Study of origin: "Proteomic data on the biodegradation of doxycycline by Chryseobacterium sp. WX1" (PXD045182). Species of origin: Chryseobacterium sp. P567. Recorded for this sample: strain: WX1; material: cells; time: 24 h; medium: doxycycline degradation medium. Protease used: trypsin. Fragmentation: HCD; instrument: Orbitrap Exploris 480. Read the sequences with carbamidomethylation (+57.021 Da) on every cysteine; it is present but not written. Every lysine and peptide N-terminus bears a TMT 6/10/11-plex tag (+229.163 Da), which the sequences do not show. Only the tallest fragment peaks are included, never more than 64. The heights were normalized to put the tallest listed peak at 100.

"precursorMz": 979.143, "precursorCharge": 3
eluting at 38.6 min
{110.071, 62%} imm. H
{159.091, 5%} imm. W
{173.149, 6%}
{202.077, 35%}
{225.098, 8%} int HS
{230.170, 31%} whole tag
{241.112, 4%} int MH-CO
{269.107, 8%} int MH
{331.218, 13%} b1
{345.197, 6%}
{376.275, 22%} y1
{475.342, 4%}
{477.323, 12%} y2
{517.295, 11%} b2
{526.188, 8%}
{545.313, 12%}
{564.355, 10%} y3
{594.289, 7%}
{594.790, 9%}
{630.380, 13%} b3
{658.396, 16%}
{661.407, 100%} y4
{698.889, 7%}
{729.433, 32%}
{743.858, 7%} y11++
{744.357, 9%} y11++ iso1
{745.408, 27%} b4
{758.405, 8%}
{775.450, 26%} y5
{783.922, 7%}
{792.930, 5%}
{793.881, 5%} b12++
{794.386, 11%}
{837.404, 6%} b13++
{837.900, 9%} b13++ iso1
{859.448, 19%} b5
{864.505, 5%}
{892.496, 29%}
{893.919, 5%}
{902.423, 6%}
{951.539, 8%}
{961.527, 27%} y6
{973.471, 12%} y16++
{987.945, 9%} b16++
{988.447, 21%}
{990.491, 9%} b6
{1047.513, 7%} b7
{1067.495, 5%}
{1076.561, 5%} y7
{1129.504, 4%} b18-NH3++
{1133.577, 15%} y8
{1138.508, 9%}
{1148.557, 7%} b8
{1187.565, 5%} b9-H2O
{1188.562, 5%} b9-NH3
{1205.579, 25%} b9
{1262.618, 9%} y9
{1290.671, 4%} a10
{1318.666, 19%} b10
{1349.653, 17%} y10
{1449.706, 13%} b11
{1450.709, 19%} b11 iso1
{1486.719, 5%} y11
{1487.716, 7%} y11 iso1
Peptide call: TWIDNMGTGIMHSEGDWNPSTK [0.99]
Calculated monoisotopic mass: 2934.4046 Da; Share of listed intensity explained: 71%; Protein match: DUF1579 domain-containing protein (EU348_19245, A0A411DS50); Protein positions: 134-155; Precursor neutral mass: 2934.407 Da